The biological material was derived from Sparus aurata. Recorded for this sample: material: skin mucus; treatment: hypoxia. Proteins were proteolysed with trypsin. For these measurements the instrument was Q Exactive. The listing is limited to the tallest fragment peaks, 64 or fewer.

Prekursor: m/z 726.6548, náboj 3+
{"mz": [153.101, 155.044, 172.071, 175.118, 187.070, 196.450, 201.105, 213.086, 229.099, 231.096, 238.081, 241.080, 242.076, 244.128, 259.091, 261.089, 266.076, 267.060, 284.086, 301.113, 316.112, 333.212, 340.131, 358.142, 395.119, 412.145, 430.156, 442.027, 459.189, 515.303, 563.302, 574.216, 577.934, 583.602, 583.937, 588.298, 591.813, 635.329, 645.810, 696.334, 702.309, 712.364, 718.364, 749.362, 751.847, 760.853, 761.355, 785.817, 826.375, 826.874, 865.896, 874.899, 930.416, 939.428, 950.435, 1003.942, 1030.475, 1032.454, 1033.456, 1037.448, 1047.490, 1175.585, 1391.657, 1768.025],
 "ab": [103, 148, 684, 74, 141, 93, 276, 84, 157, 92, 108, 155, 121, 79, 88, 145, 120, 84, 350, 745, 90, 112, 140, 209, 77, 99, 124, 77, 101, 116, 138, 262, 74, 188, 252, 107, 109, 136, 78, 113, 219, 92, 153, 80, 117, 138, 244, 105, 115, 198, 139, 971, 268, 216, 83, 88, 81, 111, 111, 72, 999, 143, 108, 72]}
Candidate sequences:
#1 NGEEPMETDKPSNGETESVK: very high
Mods: none
Formula: C87H140N24O39S
Theoretical neutral mass: 2176.9430 Da
Precursor mass error: -0.2 ppm
Backbone bonds with an ion: 14 of 19
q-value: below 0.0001
Measured neutral mass: 2176.943 Da
Residues the ladder does not order: S12-N13, G14-E15, T16-E17, S18-K20
Ion assignments:
333.21 y3
563.30 y5
749.36 y7
950.44 y9
1047.49 y10
1175.59 y11
588.30 y11++
645.81 y12++
1391.66 y13
696.33 y13++
760.85 y14++
826.38 y15++
874.90 y16++
939.43 y17++
1003.94 y18++
1032.45 y19++
172.07 b2
301.11 b3
430.16 b4
751.85 y14-H2O++
865.90 y16-H2O++
930.42 y17-H2O++
155.04 b2-NH3
284.09 b3-NH3
412.15 b4-H2O
187.07 internal GE
201.11 internal PM-CO
213.09 internal ET-H2O
229.10 internal PM
231.10 internal ET
241.08 internal EE-H2O
244.13 internal DK
259.09 internal EE
261.09 internal ME
316.11 internal GEE
340.13 internal EPM-H2O
358.14 internal EPM
459.19 internal PMET
574.22 internal PMETD
702.31 internal PMETDK
761.36 y14++ iso1
826.87 y15++ iso1